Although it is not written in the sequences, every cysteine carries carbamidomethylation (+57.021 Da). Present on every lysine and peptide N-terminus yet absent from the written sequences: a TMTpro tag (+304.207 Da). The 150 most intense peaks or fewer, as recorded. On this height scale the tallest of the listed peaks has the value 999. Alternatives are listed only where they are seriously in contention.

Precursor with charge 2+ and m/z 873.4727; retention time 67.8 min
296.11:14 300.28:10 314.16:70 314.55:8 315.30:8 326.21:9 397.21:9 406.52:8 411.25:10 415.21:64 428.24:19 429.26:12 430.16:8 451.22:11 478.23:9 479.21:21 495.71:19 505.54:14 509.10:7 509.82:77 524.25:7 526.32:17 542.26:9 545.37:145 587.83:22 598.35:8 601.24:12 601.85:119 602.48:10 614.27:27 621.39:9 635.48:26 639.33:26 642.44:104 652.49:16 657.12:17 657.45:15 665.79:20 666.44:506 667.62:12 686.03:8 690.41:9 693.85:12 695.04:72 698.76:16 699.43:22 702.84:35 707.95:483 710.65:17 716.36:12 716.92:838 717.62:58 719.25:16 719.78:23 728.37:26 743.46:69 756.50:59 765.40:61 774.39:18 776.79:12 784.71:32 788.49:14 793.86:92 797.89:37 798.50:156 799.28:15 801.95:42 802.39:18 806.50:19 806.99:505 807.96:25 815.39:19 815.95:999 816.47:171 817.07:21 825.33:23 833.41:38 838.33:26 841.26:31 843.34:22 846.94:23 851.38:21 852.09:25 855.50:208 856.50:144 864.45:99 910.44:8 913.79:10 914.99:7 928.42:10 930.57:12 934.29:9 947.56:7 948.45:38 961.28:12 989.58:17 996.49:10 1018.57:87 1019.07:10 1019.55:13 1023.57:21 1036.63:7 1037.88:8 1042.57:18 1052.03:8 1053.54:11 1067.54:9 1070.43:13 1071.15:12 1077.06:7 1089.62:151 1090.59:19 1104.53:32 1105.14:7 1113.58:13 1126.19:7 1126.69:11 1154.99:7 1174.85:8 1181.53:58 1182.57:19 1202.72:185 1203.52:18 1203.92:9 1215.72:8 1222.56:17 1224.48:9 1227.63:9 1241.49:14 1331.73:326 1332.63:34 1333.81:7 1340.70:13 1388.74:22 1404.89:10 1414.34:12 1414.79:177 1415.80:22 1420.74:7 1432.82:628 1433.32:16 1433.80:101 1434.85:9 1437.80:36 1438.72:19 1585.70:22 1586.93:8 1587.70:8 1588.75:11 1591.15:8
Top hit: TVHGVGYALETPTP
Probability: 99%
Modified residues: only the fixed ones; Formula: C73[13C]7H125N17[15N]2O24; Error: -0.7 ppm; Matched intensity: 73%; Bond coverage: 11 of 13; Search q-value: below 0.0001; Taxon: Streptomyces formicae; Measured neutral mass: 1744.931 Da; Order not fixed by the main ion series: T1-H3
Ions assigned: b13^2+ at 815.95, b11^2+ at 716.92, b11 at 1432.82, b10^2+ at 666.44, b13-H2O^2+ at 806.99, b11-H2O^2+ at 707.95, b10 at 1331.73, b6 at 855.50, b9 at 1202.72, b11-H2O at 1414.79, b5 at 798.50, b8 at 1089.62, b8^2+ at 545.37, b6 isotope at 856.50, b9^2+ at 601.85, b3 at 642.44, precursor-H2O^2+ at 864.45, b7 at 1018.57, b7^2+ at 509.82, y3 at 314.16, y4 at 415.21, b12^2+ at 765.40, y9 at 948.45, b10 isotope at 1332.63, y11 at 1104.53, a3 at 614.27, y7 at 728.37, y6-H2O at 639.33, b4 at 699.43, b8 isotope at 1090.59, b9 isotope at 1203.52

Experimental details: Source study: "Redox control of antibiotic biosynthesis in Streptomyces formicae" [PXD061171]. Source species: Streptomyces formicae. Conditions of this sample: material: whole-cell biomass; medium: SFM agar; time: 5 days growth. Proteolytic enzyme: trypsin. The spectra come from Orbitrap Eclipse, and fragmentation was by CID. Expect fragment mass errors of up to 0.5 m/z.